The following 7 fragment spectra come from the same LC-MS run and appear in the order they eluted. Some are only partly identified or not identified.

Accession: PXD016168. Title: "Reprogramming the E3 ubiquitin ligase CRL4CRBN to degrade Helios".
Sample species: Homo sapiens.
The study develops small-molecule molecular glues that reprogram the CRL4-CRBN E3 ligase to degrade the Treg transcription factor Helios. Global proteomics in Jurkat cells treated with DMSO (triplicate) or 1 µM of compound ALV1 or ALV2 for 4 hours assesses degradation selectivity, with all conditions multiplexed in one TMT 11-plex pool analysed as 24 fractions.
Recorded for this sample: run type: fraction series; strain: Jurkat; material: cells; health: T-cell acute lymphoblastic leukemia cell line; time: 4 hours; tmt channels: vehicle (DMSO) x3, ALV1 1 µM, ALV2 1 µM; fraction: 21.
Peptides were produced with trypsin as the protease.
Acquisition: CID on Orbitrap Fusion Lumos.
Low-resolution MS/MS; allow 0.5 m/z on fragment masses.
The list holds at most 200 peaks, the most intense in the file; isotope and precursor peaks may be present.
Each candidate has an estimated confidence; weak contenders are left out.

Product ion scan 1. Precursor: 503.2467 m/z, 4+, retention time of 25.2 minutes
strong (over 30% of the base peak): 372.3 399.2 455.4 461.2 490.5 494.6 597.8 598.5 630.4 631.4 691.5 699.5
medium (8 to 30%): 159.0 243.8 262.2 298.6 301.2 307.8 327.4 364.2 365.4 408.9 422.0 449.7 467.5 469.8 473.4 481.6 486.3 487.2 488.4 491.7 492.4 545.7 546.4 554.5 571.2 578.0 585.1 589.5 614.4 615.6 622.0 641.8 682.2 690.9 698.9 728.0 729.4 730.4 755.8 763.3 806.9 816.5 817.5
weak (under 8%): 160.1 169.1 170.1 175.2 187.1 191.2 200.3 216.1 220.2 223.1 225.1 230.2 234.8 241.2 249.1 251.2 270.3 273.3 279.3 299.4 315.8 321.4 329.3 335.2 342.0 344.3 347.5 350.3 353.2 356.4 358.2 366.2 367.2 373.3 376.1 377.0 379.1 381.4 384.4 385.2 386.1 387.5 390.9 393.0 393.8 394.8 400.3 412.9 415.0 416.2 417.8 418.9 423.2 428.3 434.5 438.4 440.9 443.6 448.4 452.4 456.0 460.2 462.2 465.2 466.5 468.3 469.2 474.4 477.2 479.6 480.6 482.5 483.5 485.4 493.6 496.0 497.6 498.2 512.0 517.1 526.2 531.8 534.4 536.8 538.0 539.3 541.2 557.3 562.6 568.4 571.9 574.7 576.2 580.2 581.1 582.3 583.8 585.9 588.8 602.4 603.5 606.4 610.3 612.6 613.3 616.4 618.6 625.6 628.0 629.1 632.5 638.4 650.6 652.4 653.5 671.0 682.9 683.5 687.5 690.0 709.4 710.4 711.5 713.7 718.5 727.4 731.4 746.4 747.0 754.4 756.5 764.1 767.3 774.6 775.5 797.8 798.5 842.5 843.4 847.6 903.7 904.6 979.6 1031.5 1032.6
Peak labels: 159.0 is imm. W; 243.8 is y4^2; 262.2 is y2; 273.3 is a1; 301.2 is b1; 307.8 is y6^2; 344.3 is a2; 365.4 is y7^2; 372.3 is b2; 373.3 is b2 isotope; 399.2 is y3; 400.3 is y3 isotope; 422.0 is y8^2; 461.2 is y12^3; 473.4 is a3; 486.3 is y4; 487.2 is y4 isotope; 490.5 is y9^2; 554.5 is y10^2; 557.3 is y5; 585.1 is b8^2; 597.8 is y11^2; 614.4 is y6; 630.4 is b4; 631.4 is b4 isotope; 690.9 is y12^2; 698.9 is b10^2; 729.4 is y7; 730.4 is y7 isotope; 816.5 is b5; 842.5 is y8; 843.4 is y8 isotope; 1031.5 is b7
Interpretation: [TMT6plex]-AAEEWSQHIN[Deamidated]GASHSR
How sure: good
Modified residues: a TMT 6/10/11-plex tag on the N-terminus and deamidation on N10 | Monoisotopic mass: 2008.9554 Da | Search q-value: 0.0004 | Protein match: Isoform 2 of Matrin-3 (MATR3, P43243-2)

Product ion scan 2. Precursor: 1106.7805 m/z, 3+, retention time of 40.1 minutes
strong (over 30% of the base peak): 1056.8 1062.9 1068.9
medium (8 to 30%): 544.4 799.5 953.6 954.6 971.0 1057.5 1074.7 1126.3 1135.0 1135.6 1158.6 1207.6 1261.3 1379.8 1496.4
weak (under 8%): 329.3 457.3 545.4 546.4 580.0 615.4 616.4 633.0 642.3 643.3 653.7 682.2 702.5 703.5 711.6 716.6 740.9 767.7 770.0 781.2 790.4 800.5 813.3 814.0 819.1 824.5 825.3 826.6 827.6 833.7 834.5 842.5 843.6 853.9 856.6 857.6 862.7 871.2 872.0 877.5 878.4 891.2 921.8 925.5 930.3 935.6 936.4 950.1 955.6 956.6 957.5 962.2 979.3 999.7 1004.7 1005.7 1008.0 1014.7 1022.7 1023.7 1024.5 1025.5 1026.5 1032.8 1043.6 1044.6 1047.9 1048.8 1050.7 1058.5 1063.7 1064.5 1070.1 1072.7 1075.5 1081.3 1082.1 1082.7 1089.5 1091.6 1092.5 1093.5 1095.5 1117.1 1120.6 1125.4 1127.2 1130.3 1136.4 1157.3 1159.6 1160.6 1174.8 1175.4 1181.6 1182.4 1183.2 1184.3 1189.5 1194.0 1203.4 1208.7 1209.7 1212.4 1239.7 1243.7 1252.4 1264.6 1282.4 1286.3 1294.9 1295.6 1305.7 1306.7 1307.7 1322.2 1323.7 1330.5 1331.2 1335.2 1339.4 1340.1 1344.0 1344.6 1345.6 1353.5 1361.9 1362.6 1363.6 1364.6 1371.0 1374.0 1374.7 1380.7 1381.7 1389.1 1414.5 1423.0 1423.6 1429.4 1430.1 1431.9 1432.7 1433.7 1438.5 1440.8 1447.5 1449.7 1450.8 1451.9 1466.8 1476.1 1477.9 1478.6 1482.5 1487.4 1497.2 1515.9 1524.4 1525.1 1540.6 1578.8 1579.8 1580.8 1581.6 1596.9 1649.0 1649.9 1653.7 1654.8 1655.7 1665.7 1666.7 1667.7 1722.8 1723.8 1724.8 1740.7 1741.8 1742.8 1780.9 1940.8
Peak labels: 457.3 is y4; 544.4 is y5; 615.4 is y6; 616.4 is y6 isotope; 642.3 is b3; 643.3 is b3 isotope; 799.5 is y8; 800.5 is y8 isotope; 827.6 is y17^2; 842.5 is b5; 843.6 is b5 isotope; 856.6 is y9; 857.6 is y9 isotope; 871.2 is y18^2; 953.6 is y10; 1043.6 is b7; 1044.6 is b7 isotope; 1056.8 is b18^2; 1158.6 is b8; 1159.6 is b8 isotope; 1183.2 is b21-H3PO4^2; 1207.6 is y12; 1208.7 is y12 isotope; 1305.7 is b9; 1379.8 is y14; 1380.7 is y14 isotope; 1432.7 is b11-NH3; 1433.7 is b11-NH3 isotope; 1449.7 is b11; 1450.8 is b11 isotope; 1578.8 is b12
Interpretation: [TMT6plex]-HC[Carbamidomethyl]DSINSDFGSESGGC[Carbamidomethyl]GDSS[Phospho]PGPSASQGPR
How sure: fair
Other candidates: [TMT6plex]-HC[Carbamidomethyl]DSINSDFGSESGGC[Carbamidomethyl]GDS[Phospho]SPGPSASQGPR, speculative
The fragments leave the site open.
Protein match: Serine/threonine-protein kinase Nek9 (NEK9, Q8TD19)

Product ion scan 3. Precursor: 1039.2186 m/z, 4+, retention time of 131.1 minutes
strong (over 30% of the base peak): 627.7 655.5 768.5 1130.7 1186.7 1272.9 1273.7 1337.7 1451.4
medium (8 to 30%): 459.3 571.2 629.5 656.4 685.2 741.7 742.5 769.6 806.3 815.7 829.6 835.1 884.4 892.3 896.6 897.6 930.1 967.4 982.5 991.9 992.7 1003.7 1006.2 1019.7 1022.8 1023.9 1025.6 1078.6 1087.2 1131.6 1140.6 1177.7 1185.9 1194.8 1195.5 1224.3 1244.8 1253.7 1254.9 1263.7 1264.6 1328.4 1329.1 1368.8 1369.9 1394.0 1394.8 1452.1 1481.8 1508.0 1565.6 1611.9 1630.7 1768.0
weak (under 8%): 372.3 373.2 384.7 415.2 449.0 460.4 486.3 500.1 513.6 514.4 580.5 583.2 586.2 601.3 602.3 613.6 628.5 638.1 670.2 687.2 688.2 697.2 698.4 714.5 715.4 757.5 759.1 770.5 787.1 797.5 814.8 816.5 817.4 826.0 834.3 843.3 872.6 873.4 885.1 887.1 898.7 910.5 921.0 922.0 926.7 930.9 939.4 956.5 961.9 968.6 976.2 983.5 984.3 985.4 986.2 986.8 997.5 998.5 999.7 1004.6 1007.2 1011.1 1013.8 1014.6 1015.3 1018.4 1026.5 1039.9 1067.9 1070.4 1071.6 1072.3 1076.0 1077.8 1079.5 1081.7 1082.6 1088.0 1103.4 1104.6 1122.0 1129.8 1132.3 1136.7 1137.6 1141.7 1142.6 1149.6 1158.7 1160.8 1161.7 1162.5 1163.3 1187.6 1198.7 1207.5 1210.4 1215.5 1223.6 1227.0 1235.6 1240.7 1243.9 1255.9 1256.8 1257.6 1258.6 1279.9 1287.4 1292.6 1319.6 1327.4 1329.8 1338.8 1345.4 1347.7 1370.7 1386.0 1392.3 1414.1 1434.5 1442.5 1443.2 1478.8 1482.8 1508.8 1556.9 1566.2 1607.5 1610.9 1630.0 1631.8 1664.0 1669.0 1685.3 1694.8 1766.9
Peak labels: no ion series assigned
Interpretation: unidentified

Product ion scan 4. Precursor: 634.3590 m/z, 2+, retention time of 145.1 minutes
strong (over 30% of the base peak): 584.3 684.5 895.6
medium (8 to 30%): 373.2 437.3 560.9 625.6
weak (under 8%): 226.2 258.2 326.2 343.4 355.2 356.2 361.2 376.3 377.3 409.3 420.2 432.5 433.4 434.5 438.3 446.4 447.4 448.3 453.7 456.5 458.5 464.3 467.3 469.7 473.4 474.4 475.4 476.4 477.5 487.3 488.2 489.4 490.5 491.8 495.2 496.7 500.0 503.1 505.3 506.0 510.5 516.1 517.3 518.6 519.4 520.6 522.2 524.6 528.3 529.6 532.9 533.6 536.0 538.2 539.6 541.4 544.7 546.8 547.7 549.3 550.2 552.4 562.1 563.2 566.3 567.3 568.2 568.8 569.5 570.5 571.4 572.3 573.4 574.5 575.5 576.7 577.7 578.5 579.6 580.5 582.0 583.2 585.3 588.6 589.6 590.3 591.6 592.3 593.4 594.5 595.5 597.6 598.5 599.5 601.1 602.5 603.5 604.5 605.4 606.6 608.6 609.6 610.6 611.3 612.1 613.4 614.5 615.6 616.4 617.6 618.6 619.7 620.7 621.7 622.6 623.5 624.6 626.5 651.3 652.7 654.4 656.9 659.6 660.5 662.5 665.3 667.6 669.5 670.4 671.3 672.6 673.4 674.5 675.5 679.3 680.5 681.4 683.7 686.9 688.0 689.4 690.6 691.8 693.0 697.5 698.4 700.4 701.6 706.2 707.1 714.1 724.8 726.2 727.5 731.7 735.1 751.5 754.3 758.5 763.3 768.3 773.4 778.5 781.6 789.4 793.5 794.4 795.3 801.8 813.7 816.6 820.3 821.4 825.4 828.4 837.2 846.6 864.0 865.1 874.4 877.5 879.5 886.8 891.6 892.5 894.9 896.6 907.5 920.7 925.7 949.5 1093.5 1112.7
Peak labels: 356.2 is y3-NH3; 373.2 is y3; 567.3 is y5-NH3; 568.2 is y5-NH3 isotope; 571.4 is b3; 572.3 is b3 isotope; 584.3 is y5; 585.3 is y5 isotope; 625.6 is precursor-H2O^2; 684.5 is b4; 697.5 is y6; 698.4 is y6 isotope; 895.6 is b6; 896.6 is b6 isotope; 907.5 is y8-H2O
Interpretation: [TMT6plex]-IDIIPNPQE
How sure: firm
Modified residues: a TMT 6/10/11-plex tag on the N-terminus | Monoisotopic mass: 1266.7023 Da | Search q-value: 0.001

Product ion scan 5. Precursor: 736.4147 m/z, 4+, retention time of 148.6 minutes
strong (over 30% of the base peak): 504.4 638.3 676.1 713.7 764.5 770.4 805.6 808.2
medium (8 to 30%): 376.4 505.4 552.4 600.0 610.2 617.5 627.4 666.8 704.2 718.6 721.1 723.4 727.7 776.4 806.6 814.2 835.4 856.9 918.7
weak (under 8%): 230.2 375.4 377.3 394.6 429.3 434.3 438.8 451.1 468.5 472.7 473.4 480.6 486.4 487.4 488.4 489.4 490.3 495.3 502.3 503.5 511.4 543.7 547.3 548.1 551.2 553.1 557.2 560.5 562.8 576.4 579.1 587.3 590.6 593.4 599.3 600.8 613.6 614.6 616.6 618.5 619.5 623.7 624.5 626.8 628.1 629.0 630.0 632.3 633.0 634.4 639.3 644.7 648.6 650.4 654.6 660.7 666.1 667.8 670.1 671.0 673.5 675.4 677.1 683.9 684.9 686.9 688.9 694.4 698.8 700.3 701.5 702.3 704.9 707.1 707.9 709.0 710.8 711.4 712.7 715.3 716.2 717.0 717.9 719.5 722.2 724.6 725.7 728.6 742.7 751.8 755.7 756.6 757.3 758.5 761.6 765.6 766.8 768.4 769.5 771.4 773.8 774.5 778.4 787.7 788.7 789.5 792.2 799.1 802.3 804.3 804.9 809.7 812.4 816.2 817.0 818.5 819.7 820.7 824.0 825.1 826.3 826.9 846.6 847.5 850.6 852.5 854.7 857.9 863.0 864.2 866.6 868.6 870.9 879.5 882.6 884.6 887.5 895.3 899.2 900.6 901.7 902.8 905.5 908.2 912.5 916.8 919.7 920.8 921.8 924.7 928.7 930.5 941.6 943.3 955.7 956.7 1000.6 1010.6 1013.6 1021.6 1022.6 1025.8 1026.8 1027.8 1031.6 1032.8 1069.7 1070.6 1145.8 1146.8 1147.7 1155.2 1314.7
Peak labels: 376.4 is y1; 377.3 is y1 isotope; 487.4 is y2-NH3; 488.4 is y2-NH3 isotope; 504.4 is y2; 505.4 is y2 isotope; 552.4 is b7^2; 600.0 is b13^3; 610.2 is b8^2; 617.5 is y3; 638.3 is b14^3 or y9^2; 666.8 is b9^2; 676.1 is b15^3; 701.5 is y4-NH3; 702.3 is y4-NH3 isotope; 713.7 is b16^3; 718.6 is y4; 719.5 is y4 isotope; 723.4 is b10^2; 776.4 is b18^3; 805.6 is y5; 814.2 is b19^3; 835.4 is b12^2; 918.7 is y6; 919.7 is y6 isotope; 956.7 is b14^2; 1146.8 is y8; 1147.7 is y8 isotope
Interpretation: [TMT6plex]-YRPQTLN[Deamidated]DLISHQDILSTIQK[TMT6plex]
How sure: tentative
Other candidates: [TMT6plex]-YRPQ[Deamidated]TLNDLISHQDILSTIQK[TMT6plex], speculative
The fragments leave the site open.
Protein match: Replication factor C subunit 5 (RFC5, P40937)

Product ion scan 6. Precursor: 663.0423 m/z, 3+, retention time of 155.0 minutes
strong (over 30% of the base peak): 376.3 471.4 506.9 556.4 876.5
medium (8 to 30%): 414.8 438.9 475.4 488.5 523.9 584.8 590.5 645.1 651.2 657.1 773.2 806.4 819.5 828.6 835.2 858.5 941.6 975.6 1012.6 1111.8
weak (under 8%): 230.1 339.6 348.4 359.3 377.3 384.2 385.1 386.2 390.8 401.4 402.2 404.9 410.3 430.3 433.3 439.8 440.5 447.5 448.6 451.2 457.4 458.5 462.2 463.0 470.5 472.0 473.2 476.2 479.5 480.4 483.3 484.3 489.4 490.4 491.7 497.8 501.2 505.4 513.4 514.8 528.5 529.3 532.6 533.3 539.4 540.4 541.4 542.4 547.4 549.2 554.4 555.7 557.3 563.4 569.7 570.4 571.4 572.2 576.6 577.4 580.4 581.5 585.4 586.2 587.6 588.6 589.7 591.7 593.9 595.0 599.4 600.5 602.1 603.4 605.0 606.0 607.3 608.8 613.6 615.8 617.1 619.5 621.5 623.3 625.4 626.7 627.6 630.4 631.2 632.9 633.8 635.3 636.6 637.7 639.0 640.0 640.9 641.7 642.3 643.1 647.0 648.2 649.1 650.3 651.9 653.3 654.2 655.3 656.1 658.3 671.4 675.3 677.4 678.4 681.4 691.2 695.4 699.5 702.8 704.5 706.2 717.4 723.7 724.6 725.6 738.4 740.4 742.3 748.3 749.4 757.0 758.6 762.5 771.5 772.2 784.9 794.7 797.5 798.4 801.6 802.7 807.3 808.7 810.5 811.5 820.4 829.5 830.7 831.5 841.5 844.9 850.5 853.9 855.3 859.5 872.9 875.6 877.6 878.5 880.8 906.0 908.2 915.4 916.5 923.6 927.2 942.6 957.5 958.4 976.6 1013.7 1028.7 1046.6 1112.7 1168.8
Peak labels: 376.3 is y1; 377.3 is y1 isotope; 414.8 is b6^2; 438.9 is y6^2; 457.4 is y2-H2O; 471.4 is b7^2; 475.4 is y2; 476.2 is y2 isotope; 488.5 is y7^2; 506.9 is b8^2; 523.9 is y8^2; 556.4 is b9^2; 580.4 is y9^2; 584.8 is b10^2; 590.5 is y3; 704.5 is y4; 771.5 is b5; 806.4 is b14^2; 819.5 is y5; 820.4 is y5 isotope; 828.6 is b6; 829.5 is b6 isotope; 858.5 is y6-H2O; 876.5 is y6; 877.6 is y6 isotope; 941.6 is b7; 942.6 is b7 isotope; 975.6 is y7; 976.6 is y7 isotope; 1012.6 is b8; 1013.7 is b8 isotope; 1046.6 is y8; 1111.8 is b9; 1112.7 is b9 isotope
Interpretation: [TMT6plex]-DLAEIGIAVGN[Deamidated]NDVK[TMT6plex]
How sure: fair
Other candidates: [TMT6plex]-DLAEIGIAVGNN[Deamidated]DVK[TMT6plex], speculative
The fragments leave the site open.
Protein match: Kinesin-1 heavy chain (KIF5B, P33176)

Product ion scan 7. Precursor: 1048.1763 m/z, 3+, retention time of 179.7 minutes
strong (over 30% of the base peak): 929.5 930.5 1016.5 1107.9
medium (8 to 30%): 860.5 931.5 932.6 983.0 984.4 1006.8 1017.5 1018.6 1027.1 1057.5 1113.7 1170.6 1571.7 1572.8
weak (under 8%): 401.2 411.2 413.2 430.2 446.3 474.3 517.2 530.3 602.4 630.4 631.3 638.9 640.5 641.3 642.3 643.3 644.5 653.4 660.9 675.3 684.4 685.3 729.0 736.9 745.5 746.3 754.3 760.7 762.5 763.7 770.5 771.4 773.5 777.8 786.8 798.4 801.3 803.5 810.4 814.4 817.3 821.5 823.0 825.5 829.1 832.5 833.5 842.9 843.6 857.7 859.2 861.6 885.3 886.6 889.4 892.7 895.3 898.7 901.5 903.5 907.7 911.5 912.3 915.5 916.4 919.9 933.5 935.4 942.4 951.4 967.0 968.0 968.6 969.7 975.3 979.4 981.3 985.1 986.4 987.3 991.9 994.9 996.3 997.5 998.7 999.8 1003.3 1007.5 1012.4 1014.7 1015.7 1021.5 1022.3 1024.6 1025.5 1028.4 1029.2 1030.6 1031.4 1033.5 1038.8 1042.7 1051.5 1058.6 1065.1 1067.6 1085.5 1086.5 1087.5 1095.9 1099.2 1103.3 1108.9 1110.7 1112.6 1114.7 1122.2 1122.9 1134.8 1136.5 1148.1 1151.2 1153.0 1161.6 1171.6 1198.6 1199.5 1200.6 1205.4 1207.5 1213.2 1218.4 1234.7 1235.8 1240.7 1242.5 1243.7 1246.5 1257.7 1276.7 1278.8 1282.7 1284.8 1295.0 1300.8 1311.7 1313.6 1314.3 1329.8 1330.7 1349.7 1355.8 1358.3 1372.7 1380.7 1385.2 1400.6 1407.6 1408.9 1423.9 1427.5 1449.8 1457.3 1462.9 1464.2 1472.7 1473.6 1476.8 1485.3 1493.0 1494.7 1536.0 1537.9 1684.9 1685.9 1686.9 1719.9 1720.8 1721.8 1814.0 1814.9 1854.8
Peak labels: 517.2 is y5; 832.5 is y8; 833.5 is y8 isotope; 860.5 is b6; 861.6 is b6 isotope; 886.6 is y17^2; 911.5 is y9-H2O; 912.3 is y9-H2O isotope; 929.5 is y9; 930.5 is y9 isotope; 1006.8 is b17-H2O^2; 1016.5 is a8; 1024.6 is y10-H2O; 1025.5 is y10-H2O isotope; 1042.7 is y10; 1107.9 is b19^2; 1113.7 is y11; 1114.7 is y11 isotope; 1329.8 is y13; 1330.7 is y13 isotope; 1472.7 is b12; 1473.6 is b12 isotope; 1571.7 is b13 or y15; 1684.9 is b14; 1685.9 is b14 isotope
Interpretation: [TMT6plex]-AEAES[Formyl]DALPDDTVIESEALPSDIAAEAR
How sure: tentative
Other candidates: [TMT6plex]-AEAESDALPDDT[Formyl]VIESEALPSDIAAEAR, speculative
The fragments leave the site open.